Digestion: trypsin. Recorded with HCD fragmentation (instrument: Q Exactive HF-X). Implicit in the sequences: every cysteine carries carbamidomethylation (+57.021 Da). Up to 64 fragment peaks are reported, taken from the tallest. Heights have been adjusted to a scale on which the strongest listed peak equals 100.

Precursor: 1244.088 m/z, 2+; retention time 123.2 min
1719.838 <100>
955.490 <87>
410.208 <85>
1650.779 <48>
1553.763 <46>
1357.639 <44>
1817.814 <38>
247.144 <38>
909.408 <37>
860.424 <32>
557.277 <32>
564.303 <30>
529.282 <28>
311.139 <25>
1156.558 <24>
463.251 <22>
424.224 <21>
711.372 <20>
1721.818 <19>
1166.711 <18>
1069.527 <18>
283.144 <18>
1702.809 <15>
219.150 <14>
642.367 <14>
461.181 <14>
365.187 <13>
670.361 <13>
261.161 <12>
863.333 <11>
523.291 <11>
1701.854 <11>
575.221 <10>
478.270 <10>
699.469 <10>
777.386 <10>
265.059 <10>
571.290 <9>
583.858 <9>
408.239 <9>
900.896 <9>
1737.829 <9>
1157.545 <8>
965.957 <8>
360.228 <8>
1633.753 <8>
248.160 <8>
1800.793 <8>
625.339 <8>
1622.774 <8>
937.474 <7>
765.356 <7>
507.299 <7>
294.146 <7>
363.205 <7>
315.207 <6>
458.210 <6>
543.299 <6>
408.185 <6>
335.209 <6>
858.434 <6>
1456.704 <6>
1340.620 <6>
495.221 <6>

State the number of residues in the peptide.
21 residues in total.

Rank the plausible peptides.
FVYFLPS[+79.9663]PVNSSNPFFTSQTK
Match probability: 0.99

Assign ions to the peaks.
y16-H3PO4+ = 1719.838; y8+ = 955.490; b3+ = 410.208; y14+ = 1553.763; y12+ = 1357.639; y16+ = 1817.814; b2+ = 247.144; y16++ = 909.408; y16-H3PO4++ = 860.424; b4+ = 557.277; y5+ = 564.303; a4+ = 529.282; int(YF) = 311.139; y10+ = 1156.558; y4+ = 463.251; int(YFL) = 424.224; y6+ = 711.372; y9+ = 1069.527; int(YF-CO) = 283.144; a2+ = 219.150; a5+ = 642.367; int(PS[+79.9663]PV) = 461.181; b5+ = 670.361; int(FL) = 261.161; int(VYFL) = 523.291; int(PS[+79.9663]PVN) = 575.221; y14++ = 777.386; int(PS[+79.9663]) = 265.059; y16-NH3++ = 900.896; y17++ = 965.957; y2+ = 248.160; y16-NH3+ = 1800.793; y15-H3PO4+ = 1622.774; y8-H2O+ = 937.474; y7+ = 858.434; y13+ = 1456.704; y12-NH3+ = 1340.620

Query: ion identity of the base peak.
At m/z 1719.838: y16-H3PO4+, corresponding to the last 16 residues (PSPVNSSNPFFTSQTK), charge 1+ after loss of phosphoric acid.

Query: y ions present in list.
y2, y4, y5, y6, y7, y8, y9, y10, y12, y13, y14, y16 and y17.